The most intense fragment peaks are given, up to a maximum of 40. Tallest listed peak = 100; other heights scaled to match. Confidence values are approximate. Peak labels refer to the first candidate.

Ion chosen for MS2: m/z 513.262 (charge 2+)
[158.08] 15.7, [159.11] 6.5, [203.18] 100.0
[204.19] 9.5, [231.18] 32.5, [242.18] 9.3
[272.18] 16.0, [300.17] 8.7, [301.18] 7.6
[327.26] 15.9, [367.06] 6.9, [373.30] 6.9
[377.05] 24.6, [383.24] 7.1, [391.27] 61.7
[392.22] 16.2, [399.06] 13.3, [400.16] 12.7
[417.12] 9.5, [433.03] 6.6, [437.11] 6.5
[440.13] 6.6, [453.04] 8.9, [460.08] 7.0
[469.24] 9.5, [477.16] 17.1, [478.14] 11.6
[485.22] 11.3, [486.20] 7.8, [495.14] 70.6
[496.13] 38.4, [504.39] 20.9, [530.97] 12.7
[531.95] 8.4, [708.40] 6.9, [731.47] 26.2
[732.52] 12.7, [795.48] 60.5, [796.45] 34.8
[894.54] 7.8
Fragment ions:
| m/z | ion |
|---|---|
| 391.27 | y3 |
| 708.40 | y6 |
| 795.48 | y7 |
| 894.54 | y8 |
| 231.18 | b2 |
| 373.30 | y3-H2O |
| 300.17 | b3-H2O |
| 203.18 | a2 |
| 392.22 | y3 M+1 |
| 796.45 | y7 M+1 |
Possible sequences:
1. MVSGFIPM[Oxidation]K - 0.90
2. MVSGFIP[Oxidation]MK - 0.05
The peaks do not settle the modification site.
Elemental formula: C46H76N10O12S2
Theoretical neutral mass: 1024.5086 Da
Explained intensity: 43%
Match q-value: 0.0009
Order not shown by the fragments: G4-I6, P7-K9

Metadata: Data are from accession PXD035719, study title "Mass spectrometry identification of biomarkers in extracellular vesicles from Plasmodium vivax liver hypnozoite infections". Recorded for this sample: material: plasma extracellular vesicles. Proteolysis: trypsin. Spectra were recorded on Orbitrap Fusion Lumos using HCD fragmentation. Fragment tolerance: 0.5 m/z.